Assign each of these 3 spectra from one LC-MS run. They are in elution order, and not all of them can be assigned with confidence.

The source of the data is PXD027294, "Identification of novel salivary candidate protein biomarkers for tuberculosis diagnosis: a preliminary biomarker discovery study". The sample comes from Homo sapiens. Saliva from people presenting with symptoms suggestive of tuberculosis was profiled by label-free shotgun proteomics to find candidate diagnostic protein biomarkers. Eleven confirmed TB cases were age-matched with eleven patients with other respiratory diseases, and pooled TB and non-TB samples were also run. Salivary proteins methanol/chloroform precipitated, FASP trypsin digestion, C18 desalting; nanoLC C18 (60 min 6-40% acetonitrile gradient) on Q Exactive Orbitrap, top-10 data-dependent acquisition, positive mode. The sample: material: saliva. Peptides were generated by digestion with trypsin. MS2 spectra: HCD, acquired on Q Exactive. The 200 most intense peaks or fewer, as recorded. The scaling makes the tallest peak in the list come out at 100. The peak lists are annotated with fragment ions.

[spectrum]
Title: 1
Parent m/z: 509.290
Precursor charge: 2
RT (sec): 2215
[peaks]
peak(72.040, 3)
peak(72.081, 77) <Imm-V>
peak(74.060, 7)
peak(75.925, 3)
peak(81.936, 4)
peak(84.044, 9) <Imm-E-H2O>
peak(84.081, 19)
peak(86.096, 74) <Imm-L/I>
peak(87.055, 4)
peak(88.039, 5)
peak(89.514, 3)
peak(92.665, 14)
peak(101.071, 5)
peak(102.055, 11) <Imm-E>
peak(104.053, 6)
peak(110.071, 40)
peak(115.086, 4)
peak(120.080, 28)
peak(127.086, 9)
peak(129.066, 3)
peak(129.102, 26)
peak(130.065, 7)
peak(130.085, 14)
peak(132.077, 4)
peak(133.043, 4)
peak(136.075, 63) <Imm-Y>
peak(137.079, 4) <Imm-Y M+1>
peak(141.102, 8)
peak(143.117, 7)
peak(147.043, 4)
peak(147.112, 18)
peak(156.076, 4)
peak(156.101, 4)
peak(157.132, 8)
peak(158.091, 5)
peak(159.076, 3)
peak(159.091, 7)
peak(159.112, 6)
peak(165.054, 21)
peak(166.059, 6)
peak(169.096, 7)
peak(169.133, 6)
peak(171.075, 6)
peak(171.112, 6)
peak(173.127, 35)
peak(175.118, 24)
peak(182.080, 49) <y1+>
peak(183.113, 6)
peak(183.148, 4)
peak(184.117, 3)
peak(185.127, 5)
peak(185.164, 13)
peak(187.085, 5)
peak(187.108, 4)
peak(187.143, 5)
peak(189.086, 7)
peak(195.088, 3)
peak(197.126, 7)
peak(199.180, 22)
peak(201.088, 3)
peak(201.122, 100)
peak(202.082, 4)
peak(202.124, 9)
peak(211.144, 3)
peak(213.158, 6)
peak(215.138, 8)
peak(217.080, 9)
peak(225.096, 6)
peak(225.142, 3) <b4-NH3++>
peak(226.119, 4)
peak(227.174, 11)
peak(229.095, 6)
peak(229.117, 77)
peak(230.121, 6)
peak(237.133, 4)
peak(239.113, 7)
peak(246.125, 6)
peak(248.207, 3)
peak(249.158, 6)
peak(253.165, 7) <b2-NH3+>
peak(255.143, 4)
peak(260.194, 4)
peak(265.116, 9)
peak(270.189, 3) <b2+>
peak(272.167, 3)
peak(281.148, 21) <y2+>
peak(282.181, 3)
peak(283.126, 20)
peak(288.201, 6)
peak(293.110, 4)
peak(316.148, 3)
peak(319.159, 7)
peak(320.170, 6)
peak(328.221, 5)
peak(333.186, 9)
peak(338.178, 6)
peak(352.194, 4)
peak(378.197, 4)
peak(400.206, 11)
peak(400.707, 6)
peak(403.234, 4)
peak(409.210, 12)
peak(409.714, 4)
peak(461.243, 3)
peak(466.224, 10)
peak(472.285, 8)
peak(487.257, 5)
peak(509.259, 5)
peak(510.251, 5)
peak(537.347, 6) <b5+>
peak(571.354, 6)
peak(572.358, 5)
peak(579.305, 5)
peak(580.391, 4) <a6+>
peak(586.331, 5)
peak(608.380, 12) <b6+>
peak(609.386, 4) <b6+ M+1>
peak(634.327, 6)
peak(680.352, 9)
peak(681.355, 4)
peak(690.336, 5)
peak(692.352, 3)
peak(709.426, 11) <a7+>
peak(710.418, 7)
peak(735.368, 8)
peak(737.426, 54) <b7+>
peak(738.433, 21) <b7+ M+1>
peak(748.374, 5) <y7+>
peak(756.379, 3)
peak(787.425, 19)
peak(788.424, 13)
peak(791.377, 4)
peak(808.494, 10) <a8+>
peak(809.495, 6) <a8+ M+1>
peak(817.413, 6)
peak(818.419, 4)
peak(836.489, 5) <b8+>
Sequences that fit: {"LRPVAAEVY": "likely, 65%", "anything else": "long shot, 35%"}

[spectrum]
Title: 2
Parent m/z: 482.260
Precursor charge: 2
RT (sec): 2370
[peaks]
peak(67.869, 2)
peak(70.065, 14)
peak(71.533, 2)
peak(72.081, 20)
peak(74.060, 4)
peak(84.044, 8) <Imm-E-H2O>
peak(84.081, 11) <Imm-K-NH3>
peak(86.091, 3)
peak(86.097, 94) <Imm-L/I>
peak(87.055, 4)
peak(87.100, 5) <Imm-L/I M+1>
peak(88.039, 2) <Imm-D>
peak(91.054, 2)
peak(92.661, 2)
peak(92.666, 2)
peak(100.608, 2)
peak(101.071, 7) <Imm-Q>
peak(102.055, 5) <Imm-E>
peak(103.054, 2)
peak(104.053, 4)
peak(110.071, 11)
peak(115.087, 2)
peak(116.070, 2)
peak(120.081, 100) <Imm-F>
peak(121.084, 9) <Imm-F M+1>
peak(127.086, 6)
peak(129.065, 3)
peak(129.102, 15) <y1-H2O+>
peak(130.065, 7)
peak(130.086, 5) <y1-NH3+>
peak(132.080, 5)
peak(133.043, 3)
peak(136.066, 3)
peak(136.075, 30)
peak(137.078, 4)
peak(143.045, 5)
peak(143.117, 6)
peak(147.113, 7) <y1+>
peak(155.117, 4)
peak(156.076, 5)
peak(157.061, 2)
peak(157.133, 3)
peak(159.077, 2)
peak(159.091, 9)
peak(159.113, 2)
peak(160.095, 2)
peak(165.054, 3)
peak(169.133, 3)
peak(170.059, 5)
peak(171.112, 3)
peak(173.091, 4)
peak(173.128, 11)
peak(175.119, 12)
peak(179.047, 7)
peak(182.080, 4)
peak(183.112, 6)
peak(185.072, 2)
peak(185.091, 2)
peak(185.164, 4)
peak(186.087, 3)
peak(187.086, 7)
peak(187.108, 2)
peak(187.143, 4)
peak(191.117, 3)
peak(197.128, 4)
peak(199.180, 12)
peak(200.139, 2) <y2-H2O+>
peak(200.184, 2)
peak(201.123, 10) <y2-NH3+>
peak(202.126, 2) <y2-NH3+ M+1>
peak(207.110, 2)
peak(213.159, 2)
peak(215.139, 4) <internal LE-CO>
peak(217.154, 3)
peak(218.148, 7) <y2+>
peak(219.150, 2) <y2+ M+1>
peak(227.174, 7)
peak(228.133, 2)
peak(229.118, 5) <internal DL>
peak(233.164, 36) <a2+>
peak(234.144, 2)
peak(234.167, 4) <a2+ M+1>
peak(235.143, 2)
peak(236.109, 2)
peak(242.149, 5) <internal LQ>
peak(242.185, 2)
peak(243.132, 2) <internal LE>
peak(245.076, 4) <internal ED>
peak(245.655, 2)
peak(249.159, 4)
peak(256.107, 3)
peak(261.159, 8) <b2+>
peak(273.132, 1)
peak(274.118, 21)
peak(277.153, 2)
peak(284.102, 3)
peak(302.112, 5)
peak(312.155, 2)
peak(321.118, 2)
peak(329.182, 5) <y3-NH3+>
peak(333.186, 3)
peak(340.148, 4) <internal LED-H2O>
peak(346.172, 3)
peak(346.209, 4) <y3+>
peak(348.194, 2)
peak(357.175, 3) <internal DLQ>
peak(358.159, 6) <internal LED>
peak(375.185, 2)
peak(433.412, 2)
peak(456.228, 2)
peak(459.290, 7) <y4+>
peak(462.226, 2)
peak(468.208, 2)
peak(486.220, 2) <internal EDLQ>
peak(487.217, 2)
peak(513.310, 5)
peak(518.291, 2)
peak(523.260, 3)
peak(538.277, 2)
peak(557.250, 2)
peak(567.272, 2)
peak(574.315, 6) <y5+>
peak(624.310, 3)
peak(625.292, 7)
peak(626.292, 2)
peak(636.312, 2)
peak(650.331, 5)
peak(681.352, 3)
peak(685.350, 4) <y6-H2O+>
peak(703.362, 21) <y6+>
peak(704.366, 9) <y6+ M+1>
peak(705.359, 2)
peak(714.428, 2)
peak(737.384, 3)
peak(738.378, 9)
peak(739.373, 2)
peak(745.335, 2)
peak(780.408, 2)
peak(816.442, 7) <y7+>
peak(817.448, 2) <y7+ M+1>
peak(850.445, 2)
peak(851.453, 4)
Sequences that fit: {"FLEDLQAK": "near certain, 99%"}
Backbone bonds with an ion: 7 of 7
Peptide ends: one end was not made by the enzyme
Residues whose order the peaks leave open: none

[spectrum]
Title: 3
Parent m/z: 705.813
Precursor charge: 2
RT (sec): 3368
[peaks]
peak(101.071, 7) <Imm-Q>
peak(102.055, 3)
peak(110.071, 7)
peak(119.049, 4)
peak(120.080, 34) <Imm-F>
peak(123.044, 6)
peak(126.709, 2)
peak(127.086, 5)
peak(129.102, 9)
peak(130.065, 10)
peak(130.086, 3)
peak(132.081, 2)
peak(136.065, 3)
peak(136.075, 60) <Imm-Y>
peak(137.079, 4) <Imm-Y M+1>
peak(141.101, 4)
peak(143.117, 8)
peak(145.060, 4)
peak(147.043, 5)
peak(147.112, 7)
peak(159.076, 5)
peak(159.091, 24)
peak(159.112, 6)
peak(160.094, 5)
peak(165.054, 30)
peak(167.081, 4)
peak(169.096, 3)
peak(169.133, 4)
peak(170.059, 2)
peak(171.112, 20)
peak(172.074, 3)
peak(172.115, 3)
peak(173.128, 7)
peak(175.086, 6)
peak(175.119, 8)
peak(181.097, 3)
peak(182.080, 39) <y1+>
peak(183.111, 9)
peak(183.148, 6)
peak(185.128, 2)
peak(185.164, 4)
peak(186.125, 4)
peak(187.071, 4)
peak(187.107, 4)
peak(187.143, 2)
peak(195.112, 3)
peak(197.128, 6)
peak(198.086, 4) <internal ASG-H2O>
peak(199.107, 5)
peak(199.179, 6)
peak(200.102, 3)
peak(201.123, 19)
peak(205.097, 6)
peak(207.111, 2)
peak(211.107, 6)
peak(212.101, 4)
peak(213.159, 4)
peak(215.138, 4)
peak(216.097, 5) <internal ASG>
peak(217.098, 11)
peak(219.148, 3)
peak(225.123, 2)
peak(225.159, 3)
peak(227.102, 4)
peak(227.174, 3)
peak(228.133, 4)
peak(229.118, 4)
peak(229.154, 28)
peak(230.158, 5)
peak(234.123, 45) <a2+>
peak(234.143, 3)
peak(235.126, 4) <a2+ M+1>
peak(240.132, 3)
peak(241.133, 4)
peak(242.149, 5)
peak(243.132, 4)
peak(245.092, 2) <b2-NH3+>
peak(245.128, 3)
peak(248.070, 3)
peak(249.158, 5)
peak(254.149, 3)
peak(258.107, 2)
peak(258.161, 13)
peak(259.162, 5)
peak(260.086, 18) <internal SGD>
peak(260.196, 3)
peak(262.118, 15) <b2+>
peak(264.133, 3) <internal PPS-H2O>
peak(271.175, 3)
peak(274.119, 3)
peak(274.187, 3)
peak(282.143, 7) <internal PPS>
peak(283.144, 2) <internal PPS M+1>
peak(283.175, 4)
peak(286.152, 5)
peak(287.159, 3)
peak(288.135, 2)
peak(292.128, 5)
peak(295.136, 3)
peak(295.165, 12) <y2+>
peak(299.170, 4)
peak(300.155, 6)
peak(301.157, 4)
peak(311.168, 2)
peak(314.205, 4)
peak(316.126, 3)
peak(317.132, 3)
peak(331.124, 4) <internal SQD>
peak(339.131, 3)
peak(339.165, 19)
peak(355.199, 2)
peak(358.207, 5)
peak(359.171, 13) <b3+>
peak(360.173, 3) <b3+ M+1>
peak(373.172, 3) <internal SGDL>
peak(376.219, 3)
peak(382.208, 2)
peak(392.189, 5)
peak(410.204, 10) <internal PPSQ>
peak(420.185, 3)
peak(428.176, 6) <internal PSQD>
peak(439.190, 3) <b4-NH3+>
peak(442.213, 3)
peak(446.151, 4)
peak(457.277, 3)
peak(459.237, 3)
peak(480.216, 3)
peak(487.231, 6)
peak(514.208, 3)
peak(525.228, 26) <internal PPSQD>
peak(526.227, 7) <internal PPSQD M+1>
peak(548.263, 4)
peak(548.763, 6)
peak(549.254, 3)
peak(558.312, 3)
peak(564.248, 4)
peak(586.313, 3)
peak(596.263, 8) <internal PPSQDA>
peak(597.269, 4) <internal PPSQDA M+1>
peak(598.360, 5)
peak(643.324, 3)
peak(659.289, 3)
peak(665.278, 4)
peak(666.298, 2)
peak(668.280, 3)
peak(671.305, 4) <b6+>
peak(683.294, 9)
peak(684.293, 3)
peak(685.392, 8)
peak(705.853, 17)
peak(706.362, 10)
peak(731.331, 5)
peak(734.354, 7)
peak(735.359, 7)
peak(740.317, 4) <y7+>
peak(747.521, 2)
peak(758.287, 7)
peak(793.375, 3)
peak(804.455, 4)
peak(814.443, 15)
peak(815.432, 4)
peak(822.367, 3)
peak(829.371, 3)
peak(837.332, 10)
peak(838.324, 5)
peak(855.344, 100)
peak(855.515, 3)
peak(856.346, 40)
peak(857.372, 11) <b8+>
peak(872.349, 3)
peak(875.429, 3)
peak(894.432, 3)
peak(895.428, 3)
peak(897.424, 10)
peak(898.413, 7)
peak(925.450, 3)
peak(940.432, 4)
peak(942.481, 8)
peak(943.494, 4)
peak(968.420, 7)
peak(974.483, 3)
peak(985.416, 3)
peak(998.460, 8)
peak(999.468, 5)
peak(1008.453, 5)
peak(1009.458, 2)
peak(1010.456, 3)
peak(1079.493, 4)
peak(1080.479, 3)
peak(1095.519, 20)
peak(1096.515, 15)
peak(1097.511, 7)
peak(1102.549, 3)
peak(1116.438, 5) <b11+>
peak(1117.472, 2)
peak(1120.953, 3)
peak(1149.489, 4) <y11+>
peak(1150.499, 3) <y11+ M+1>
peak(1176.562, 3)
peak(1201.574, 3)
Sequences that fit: {"NFPPSQDASGDLY": "likely, 70%", "anything else": "long shot, 30%"}